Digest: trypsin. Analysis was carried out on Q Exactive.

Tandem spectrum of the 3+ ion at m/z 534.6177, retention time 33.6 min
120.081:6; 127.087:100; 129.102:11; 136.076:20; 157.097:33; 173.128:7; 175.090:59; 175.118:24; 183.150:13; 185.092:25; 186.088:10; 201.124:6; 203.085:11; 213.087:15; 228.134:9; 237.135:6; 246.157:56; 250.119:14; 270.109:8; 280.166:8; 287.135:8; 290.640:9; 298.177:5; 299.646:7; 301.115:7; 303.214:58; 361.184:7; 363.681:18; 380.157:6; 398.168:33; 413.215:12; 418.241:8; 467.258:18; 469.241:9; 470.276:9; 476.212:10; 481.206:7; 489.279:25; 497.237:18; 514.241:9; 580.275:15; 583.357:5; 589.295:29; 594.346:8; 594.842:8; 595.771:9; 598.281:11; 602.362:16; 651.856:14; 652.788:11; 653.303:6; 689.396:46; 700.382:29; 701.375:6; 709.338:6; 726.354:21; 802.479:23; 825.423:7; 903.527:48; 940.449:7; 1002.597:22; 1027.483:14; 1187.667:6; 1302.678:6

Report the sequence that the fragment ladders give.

From precursor m/z 534.6177 and charge 3+, the neutral mass comes to 1600.831 Da.

For the y series, read from the C-terminus and start from water plus a proton (19.018):
y1 175.118: +156.100 = R
y2 303.214: +128.096 = K
y3 418.241: +115.027 = D
y4 489.279: +71.038 = A
y5 602.362: +113.083 = L/I
y6 689.396: +87.034 = S
y7 802.479: +113.083 = L/I
y8 903.527: +101.048 = T
y9 1002.597: +99.070 = V
y11 1187.667: +185.070 = maybe A + N, or G + Q; order not shown
Last y ion to whole peptide (MH+): 414.17 = an open gap

Partial sequence: [gap 414.17][gap 185.070]VTLSLADKR. L = Leu or Ile.

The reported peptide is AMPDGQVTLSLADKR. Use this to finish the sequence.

414.17 Da is AMPD, whose residues add up to 414.157.
185.070 Da is GQ, whose residues add up to 185.080.
Its calculated mass is 1600.824 Da, and the precursor gives 1600.831.

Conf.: 99%
What each peak is:
a2 175.090
y1 175.118
b2 203.085
internal-PDG 270.109
internal-DGQ 301.115
y2 303.214
internal-PDGQ 398.168
y3 418.241
y13^3+ 467.258
y4 489.279
internal-PDGQV 497.237
y11^2+ 594.346
y11^2+ 13C 594.842
internal-PDGQVT 598.281
y5 602.362
y12^2+ 651.856
y6 689.396
y13^2+ 700.382
y7 802.479
y8 903.527
y9 1002.597
y11 1187.667
Probable second peptide in the scan: SPLNYSDVHLDDAR (3+), giving b2 185.092, y2 246.157, b3 298.177, y3 361.184, y4 476.212, y5 589.295, y6 726.354, y7 825.423, y8 940.449, y9 1027.483